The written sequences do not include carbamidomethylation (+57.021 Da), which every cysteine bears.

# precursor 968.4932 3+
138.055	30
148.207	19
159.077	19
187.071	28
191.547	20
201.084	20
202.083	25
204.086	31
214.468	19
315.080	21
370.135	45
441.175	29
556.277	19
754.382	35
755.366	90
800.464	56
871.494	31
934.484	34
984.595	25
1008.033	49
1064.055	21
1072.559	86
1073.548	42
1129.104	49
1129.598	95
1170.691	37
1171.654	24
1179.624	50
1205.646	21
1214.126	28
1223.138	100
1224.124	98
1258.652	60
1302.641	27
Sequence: DANSASTLEFNSARPGDSVLAPLLTNSR
Certainty: 0.90
Formula: C122H199N37O45
Precursor error: +5.4 ppm
Explained intensity: 63%
Bonds covered: 13 of 27
Taxon: Olea europaea
Neutral mass: 2902.458 Da
Matched peaks: a2 at 159.077, b2 at 187.071, NS internal at 202.083, b4-H2O at 370.135, b5-H2O at 441.175, y7 at 800.464, y8 at 871.494, y18++ at 934.484, y9 at 984.595, y19++ at 1008.033, y20-NH3++ at 1064.055, y20++ at 1072.559, y21++ at 1129.104, y21++ M+1 at 1129.598, y11 at 1170.691, y22++ at 1179.624, b24++ at 1214.126, y23++ at 1223.138, y24++ at 1258.652

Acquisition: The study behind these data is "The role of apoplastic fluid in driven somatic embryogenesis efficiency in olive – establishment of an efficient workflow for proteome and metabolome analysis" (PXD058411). Sampled organism(s): Olea europaea subsp. europaea. The study develops a workflow to analyse proteins and metabolites secreted by olive embryogenic cultures into their liquid conditioned medium, to explore factors affecting somatic embryogenesis competence. Secreted proteins were concentrated by lyophilization, precipitated, and identified by LC-MS/MS, while metabolites were profiled by NMR against fresh control medium. Conditioned medium centrifuged, filtered (0.45/0.22 µm), lyophilized, TCA/acetone precipitated (or loaded directly), S-Trap trypsin digestion, C18 StageTip cleanup; nanoLC on 50 cm C18, 90 min gradient, Orbitrap Exploris 240 positive DDA top20 HCD. Sample conditions: strain: cultivar Galega vulgar, embryogenic line; material: conditioned culture medium (secretome). The protein sample was treated with trypsin for digestion. Acquisition was done on Orbitrap Exploris 240.